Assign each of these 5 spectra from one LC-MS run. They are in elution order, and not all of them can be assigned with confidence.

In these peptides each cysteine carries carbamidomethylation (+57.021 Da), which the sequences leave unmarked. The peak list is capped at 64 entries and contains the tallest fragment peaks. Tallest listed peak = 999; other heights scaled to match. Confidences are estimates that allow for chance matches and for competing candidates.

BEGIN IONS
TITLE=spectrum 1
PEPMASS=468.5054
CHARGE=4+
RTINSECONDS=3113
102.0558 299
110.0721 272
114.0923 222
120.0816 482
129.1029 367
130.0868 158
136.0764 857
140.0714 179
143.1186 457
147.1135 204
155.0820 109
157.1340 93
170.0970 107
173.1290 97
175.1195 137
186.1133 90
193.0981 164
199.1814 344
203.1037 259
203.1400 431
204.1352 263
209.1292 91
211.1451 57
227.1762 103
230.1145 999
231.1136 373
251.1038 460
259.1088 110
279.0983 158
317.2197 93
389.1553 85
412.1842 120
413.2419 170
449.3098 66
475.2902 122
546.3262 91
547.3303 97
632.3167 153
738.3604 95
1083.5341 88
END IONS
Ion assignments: no ion series assigned
ID: unidentified

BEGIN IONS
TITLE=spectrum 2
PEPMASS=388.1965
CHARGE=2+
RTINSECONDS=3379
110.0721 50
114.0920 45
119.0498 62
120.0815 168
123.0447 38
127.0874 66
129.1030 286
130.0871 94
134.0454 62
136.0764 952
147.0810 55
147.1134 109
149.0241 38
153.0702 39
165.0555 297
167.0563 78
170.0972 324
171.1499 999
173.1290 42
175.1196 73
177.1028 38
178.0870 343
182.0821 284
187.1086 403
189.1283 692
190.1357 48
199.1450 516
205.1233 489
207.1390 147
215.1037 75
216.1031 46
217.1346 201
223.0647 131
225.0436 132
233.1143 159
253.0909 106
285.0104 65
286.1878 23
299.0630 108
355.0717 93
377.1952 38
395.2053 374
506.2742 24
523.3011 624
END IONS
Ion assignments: no ion series assigned
ID: no confident match

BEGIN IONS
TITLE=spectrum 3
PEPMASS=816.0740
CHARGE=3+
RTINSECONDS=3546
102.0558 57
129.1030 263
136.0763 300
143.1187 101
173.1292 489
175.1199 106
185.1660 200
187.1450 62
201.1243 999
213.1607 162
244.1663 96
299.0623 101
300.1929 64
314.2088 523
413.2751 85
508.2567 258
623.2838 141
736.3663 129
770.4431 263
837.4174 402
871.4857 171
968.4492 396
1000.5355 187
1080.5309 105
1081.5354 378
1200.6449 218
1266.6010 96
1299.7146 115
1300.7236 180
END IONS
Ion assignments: y1 +R (175.1199), y4 +TTM (508.2567), y5 +D (623.2838), y6 +I (736.3663), y7 +T (837.4174), y10 +SGV (1080.5309), y12 +AD (1266.6010), b8 (968.4492), b9 +L (1081.5354), int. VTI (314.2088), Imm-E (102.0558), Imm-Y (136.0763)
ID: VRFYEGSELVADSGVTIDTTMR (high)
PTMs: none
Calculated mass: 2445.1846 Da
Precursor mass error: +6.4 ppm
Protein match: Thrombospondin-4 (THBS4, F7E0P3)

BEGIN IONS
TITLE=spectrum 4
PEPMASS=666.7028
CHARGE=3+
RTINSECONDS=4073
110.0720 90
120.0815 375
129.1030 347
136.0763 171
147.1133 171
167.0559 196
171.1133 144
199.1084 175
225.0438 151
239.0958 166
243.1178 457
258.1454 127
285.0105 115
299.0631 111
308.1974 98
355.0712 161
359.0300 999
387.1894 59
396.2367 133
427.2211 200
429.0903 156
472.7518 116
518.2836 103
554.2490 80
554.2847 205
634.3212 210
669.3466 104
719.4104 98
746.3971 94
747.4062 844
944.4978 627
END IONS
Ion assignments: y1 +K (147.1133), y4 +LEE (518.2836), y6 +LD (746.3971), y8 +PT (944.4978), y8^2 (472.7518), b6 (634.3212), b7 +L (747.4062), y1-18 (129.1030), y2-18 (258.1454), y3-18 (387.1894), b2-17 (199.1084), a7 (719.4104), int. LPP (308.1974), int. PTLD (427.2211), int. PTLDLE (669.3466), Imm-F (120.0815)
ID: KSDVGFLPPLPTLDLEEK (high)
PTMs: none
Calculated mass: 1997.0721 Da
Precursor mass error: +7.2 ppm
Protein match: Afamin (AFM, F7B3I5)

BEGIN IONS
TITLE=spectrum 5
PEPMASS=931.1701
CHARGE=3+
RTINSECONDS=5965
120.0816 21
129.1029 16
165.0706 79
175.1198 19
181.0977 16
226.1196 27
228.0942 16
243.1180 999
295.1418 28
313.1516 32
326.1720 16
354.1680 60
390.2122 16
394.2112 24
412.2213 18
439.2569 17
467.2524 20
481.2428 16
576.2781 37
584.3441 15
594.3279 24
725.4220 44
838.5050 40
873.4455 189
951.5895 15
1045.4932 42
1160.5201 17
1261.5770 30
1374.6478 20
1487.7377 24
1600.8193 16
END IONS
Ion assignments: y1 +R (175.1198), y3 +TN (390.2122), y5 +GE (576.2781), y8 +PTV (873.4455), y10 +GD (1045.4932), y11 +D (1160.5201), y12 +T (1261.5770), y13 +L (1374.6478), y14 +L (1487.7377), y15 +I (1600.8193), b3 +[Gln->pyro-Glu]-QEL (354.1680), b4 +L (467.2524), a3 (326.1720), a4 (439.2569), int. PAG (226.1196), int. PAGS (313.1516), int. PAGSV (412.2213)
ID: [Gln->pyro-Glu]-QELLPAGSVSLIILLTDGDPTVGETNR (high)
PTMs: cyclisation to pyroglutamate on the N-terminus
Calculated mass: 2790.4651 Da
Precursor mass error: +8.4 ppm
Protein match: Inter-alpha-trypsin inhibitor heavy chain 4 (ITIH4, A0A3Q2H3F6)

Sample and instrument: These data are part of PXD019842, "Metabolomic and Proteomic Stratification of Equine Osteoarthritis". Material from Equus caballus was analysed. Digested with trypsin. What were the spectra measured on? Q Exactive.